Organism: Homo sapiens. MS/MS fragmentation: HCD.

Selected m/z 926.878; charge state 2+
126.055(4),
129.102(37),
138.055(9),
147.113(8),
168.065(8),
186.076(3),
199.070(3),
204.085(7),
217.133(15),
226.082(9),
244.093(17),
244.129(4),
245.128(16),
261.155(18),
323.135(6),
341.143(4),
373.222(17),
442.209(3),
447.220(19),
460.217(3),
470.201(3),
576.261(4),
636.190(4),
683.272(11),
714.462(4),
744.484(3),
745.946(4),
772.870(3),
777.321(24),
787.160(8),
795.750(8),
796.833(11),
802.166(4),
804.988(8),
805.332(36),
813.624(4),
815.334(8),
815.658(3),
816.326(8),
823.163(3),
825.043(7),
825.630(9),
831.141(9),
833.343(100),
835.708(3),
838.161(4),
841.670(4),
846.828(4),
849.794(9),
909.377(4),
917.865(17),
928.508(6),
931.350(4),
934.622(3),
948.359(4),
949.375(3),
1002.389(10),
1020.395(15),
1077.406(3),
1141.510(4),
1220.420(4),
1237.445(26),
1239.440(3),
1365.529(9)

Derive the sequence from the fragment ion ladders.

The neutral mass of the precursor (m/z 926.878, 2+) is 1851.741 Da.

y ladder (C-terminus first), start = water + proton (19.018):
y1 147.113: +128.095 = K
y2 261.155: +114.042 = N
y? 447.220: +186.065 = maybe W, or A + D, or E + G; order not shown
y? 576.261: +129.041 = E
y? 833.343: +257.082 = maybe C(+57.02) + P, or E + Q; order not shown
y? 948.359: +115.016 = D
y? 1077.406: +129.047 = E
y? 1237.445: +160.039 = C(+57.02)
y? 1365.529: +128.084 = K
Gap from the last y ion to MH+: 487.22 = a gap of unknown composition

b ions: N-terminus first, starting mass one proton (1.007):
b2 244.093: +243.086 = maybe D + Q, or E + N, or G + W; order not shown
b3 341.143: +97.050 = P
b? 1020.395: +679.252 = a gap of unknown composition

Given the precursor mass, the b ion at 341.143 and the y ion at 1365.529 break bonds that are 147.08 apart: F

That gives [243.086]PFKC[Carbamidomethyl]ED[257.082]E[186.065]NK; these steps do not settle the rest.

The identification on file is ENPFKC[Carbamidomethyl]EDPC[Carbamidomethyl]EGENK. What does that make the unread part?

EN accounts for the 243.086 gap (calc. 243.086).
PC[Carbamidomethyl] accounts for the 257.082 gap (calc. 257.083).
GE accounts for the 186.065 gap (calc. 186.064).
The peptide's calculated mass is 1851.740 Da.

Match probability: 99%
Annotated peaks:
- 129.102: y1-H2O
- 147.113: y1
- 217.133: internal PF-CO
- 226.082: b2-H2O
- 244.093: b2
- 244.129: y2-NH3
- 245.128: internal PF
- 261.155: y2
- 323.135: b3-H2O
- 341.143: b3
- 373.222: internal PFK
- 447.220: y4
- 470.201: b4-H2O
- 576.261: y5
- 683.272: y11++
- 777.321: internal PFKC[Carbamidomethyl]ED
- 805.332: y13++
- 815.334: y7-H2O
- 816.326: y7-NH3
- 833.343: y7
- 917.865: precursor-H2O++
- 931.350: y8-NH3
- 948.359: y8
- 1002.389: b8-H2O
- 1020.395: b8
- 1077.406: y9
- 1220.420: y10-NH3
- 1237.445: y10
- 1365.529: y11